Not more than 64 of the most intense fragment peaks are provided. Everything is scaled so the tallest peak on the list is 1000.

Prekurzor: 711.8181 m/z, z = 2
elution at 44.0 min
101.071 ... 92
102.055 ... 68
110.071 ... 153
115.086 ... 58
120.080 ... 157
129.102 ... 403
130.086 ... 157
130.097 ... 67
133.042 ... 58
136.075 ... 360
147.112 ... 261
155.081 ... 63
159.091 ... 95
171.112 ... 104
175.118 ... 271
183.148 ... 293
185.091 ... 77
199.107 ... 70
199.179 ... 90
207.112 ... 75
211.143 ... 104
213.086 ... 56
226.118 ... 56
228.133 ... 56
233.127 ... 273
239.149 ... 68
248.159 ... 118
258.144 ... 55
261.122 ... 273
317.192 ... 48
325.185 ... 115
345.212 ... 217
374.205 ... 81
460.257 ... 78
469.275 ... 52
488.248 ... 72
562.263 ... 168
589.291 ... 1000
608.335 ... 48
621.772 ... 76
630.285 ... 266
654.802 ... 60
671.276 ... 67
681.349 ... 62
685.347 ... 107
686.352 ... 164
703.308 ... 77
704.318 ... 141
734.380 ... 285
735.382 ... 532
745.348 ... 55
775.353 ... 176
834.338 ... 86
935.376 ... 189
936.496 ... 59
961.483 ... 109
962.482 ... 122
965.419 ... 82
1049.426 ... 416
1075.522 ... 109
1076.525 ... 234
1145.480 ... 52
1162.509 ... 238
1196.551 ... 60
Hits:
* YPLNC(+57.02)ADPTSER, 0.99
Mods: carbamidomethylation on C5
Elemental formula: C59H91N17O22S
Calculated monoisotopic mass: 1421.6245 Da
Mass error: -2.0 ppm
Matched intensity: 53%
Bond coverage: 8 of 11
Species: Sparus aurata
Measured neutral mass: 1421.622 Da
Order not shown by the fragments: P8-E11
Labelled peaks: {"y5+": 589.29, "y9+": 1049.43, "Y immonium": 136.08, "internal PL-CO": 183.15, "b2+": 261.12, "a2+": 233.13, "y1+": 175.12, "y11++": 630.29, "y10+": 1162.51, "y8+": 935.38, "y7+": 775.35, "y6+": 704.32, "internal PLN": 325.19, "internal PL": 211.14, "internal PT-CO": 171.11, "b7+": 834.34, "b3+": 374.21, "a4+": 460.26, "precursor-NH3++": 703.31, "internal DP-CO": 185.09, "y11-NH3++": 621.77, "b4+": 488.25, "internal PT": 199.11, "E immonium": 102.06, "internal PLNC(+57.02)AD": 671.28, "C(cam) immonium": 133.04, "internal LN": 228.13, "internal DP": 213.09, "y10-NH3+": 1145.48}

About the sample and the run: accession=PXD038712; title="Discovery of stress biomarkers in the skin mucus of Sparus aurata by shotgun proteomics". The sample analysed here came from Sparus aurata. Sample details: material: skin mucus; treatment: hypoxia. Proteins were cut into peptides with trypsin. The measurements were made on Q Exactive.